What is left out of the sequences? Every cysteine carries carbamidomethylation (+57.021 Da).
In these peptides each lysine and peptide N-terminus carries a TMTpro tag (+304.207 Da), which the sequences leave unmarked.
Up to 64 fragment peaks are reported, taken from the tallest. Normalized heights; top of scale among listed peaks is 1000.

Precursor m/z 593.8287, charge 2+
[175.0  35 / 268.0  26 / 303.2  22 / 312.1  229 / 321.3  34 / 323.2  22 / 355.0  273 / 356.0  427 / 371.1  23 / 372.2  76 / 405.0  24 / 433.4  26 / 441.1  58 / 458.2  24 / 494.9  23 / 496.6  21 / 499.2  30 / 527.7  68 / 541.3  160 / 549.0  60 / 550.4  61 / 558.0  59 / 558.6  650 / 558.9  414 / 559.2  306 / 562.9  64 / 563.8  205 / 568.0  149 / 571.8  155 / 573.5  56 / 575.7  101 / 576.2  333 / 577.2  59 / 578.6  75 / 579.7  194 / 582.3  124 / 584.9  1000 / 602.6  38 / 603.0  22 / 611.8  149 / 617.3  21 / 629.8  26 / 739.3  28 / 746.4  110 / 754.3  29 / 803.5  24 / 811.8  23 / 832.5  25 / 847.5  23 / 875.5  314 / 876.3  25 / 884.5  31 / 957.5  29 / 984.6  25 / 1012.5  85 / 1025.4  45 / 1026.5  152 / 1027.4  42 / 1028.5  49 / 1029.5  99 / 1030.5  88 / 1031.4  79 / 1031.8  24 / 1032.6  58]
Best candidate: QLAEEHR
Match confidence: 98%
Other candidates: nothing close
Chemical formula: C44[13C]7H84N14[15N]2O16
Theoretical neutral mass: 1185.6427 Da
Protein: Putative ATP/GTP-binding protein (KY5_0223c, A0A291Q0J0)
Order not fixed by the main ion series: none
Peak identities:
[175.0  35 y1 / 268.0  26 unknown / 303.2  22 unknown / 312.1  229 y2 / 321.3  34 y5++ / 323.2  22 unknown / 355.0  273 unknown / 356.0  427 unknown / 371.1  23 unknown / 372.2  76 unknown / 405.0  24 unknown / 433.4  26 b1 / 441.1  58 y3 / 458.2  24 unknown / 494.9  23 unknown / 496.6  21 unknown / 499.2  30 unknown / 527.7  68 unknown / 541.3  160 unknown / 549.0  60 unknown / 550.4  61 unknown / 558.0  59 unknown / 558.6  650 unknown / 558.9  414 unknown / 559.2  306 unknown / 562.9  64 unknown / 563.8  205 unknown / 568.0  149 unknown / 571.8  155 unknown / 573.5  56 unknown / 575.7  101 unknown / 576.2  333 unknown / 577.2  59 unknown / 578.6  75 unknown / 579.7  194 unknown / 582.3  124 unknown / 584.9  1000 precursor-H2O++ / 602.6  38 unknown / 603.0  22 unknown / 611.8  149 unknown / 617.3  21 b3 / 629.8  26 unknown / 739.3  28 unknown / 746.4  110 b4 / 754.3  29 y6 / 803.5  24 unknown / 811.8  23 unknown / 832.5  25 unknown / 847.5  23 a5 / 875.5  314 b5 / 876.3  25 b5 isotope / 884.5  31 unknown / 957.5  29 unknown / 984.6  25 unknown / 1012.5  85 b6 / 1025.4  45 unknown / 1026.5  152 unknown / 1027.4  42 unknown / 1028.5  49 unknown / 1029.5  99 unknown / 1030.5  88 unknown / 1031.4  79 unknown / 1031.8  24 unknown / 1032.6  58 unknown]

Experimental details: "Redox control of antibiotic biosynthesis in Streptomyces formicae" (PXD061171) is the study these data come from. Derived from Streptomyces formicae. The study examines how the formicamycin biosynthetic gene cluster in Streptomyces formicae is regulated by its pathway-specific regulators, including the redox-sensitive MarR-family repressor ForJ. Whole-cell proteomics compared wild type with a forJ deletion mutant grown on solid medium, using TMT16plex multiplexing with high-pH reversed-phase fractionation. The sample: material: whole-cell biomass; medium: SFM agar; time: 5 days growth. Cleaved with trypsin. Instrument and fragmentation method: Orbitrap Eclipse, CID. Fragment tolerance: 0.5 m/z.